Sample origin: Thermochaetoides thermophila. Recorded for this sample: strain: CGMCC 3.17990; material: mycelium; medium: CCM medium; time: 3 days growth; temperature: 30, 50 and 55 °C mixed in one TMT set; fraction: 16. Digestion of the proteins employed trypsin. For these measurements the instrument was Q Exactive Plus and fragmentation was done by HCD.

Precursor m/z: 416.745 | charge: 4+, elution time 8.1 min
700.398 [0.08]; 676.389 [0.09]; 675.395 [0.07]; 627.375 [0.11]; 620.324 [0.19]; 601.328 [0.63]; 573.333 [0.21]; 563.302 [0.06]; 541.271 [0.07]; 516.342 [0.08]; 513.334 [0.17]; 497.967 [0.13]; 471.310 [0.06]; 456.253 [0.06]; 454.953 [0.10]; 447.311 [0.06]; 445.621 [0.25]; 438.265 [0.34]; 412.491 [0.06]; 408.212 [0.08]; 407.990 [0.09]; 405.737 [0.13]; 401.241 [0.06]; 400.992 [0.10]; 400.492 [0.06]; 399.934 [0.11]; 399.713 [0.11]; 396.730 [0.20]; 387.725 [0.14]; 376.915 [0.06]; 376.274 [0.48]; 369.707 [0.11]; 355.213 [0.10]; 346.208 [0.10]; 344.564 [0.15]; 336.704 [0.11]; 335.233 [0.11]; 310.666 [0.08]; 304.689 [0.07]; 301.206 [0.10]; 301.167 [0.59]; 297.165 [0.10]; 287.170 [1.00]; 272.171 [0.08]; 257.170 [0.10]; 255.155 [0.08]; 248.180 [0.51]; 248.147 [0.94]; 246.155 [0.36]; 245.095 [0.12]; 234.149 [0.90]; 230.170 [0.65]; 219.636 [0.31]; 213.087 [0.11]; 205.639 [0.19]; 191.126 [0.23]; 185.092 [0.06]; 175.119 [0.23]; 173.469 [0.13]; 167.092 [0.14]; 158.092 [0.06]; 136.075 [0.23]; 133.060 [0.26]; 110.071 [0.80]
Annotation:
mz,ion
110.071,H immonium
230.170,tag ion
248.147,b2²⁺
257.170,y2²⁺
301.206,b1
304.689,b3²⁺
346.208,b4-H2O²⁺
355.213,b4²⁺
369.707,y4-NH3²⁺
376.274,y1
396.730,b5-H2O²⁺
405.737,b5²⁺
412.491,p-NH3⁴⁺
513.334,y2
627.375,y3
Top candidate: (tmt)-AH(cam)LTTVQNHK(tmt) (confidence 35%)